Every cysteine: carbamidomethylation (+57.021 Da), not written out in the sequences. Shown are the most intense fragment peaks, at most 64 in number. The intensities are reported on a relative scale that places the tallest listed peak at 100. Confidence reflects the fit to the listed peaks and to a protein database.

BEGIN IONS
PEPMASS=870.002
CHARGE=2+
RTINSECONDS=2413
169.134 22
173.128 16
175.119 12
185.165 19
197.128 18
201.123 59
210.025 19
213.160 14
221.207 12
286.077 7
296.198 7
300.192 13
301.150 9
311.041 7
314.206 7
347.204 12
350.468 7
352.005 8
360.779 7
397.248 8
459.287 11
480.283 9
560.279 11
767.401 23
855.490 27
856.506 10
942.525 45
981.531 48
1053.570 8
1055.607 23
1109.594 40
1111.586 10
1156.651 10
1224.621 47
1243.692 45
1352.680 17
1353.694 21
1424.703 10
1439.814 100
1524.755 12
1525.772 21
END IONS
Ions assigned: 169.134 is VP-CO internal, 173.128 is a2, 197.128 is VP internal, 201.123 is b2, 296.198 is VVP internal, 300.192 is b3, 397.248 is b4, 459.287 is y4, 855.490 is y8, 942.525 is y9, 1055.607 is y10, 1156.651 is y11, 1243.692 is y12, 1439.814 is y14
Top candidate: TVVPVSTLSGPELALQK
Reliability: 99%
Modified residues: none
Matched intensity: 49%
Backbone bonds with an ion: 9 of 16
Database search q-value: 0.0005
Measured neutral mass: 1737.989 Da
Stretches of unproven order: T1-V2, G10-L13, A14-K17

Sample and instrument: Digest: trypsin. The spectra were recorded on Q Exactive Plus.